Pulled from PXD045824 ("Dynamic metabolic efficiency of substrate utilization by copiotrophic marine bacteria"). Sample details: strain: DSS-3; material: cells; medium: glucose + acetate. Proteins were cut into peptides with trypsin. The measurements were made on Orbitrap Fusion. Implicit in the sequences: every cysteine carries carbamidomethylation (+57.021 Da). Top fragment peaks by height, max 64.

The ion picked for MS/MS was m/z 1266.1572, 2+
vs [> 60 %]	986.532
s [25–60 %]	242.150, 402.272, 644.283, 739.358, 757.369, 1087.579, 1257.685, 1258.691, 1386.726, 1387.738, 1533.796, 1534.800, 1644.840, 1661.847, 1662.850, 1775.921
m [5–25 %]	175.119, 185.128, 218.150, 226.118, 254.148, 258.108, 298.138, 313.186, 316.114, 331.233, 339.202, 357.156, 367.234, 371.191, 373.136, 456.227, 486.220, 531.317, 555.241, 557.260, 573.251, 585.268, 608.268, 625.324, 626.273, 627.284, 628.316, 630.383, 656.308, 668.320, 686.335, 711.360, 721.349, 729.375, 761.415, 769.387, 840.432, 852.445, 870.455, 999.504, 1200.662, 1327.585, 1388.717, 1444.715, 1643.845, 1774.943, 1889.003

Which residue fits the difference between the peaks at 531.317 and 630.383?
Gap: 99.066 | Match: valine (V) | Residue mass: 99.068

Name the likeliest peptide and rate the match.
1) ALGAEDSLIQFEGLTPQMVEALAK 99%

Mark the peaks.
986.532 (y9), 757.369 (b8), 1534.800 (y14 M+1), 1087.579 (y10), 1662.850 (y15 M+1), 1258.691 (y12 M+1), 1257.685 (y12), 1533.796 (y14), 1661.847 (y15), 1387.738 (y13 M+1), 739.358 (b8-H2O), 1644.840 (y15-NH3), 1386.726 (y13), 644.283 (b7), 242.150 (b3), 402.272 (y4), 1774.943 (y16), 226.118 (int PQ), 531.317 (y5), 373.136 (int GAED), 870.455 (b9), 626.273 (b7-H2O), 585.268 (int PQMVE), 357.156 (int PQM), 557.260 (b6), 656.308 (int PQMVEA), 456.227 (int PQMV), 761.415 (y7), 1200.662 (y11), 218.150 (y2), 729.375 (a8), 630.383 (y6), 852.445 (b9-H2O), 371.191 (int LGAE), 313.186 (b4), 331.233 (y3), 185.128 (b2), 1444.715 (b14), 316.114 (int AED), 1643.845 (y15-H2O), 258.108 (int GAE)

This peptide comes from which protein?
Transcription termination/antitermination protein NusA (nusA, Q5LWL2, Ruegeria pomeroyi), residues 434 to 457.

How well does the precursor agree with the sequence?
Error +0.4 ppm vs. calculated m/z 1266.1567.

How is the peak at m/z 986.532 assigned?
Ion y9 is the peak at m/z 986.532: the last 9 residues (PQMVEALAK), charge 1+.

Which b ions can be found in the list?
b2, b3, b4, b6, b7, b8, b9 and b14.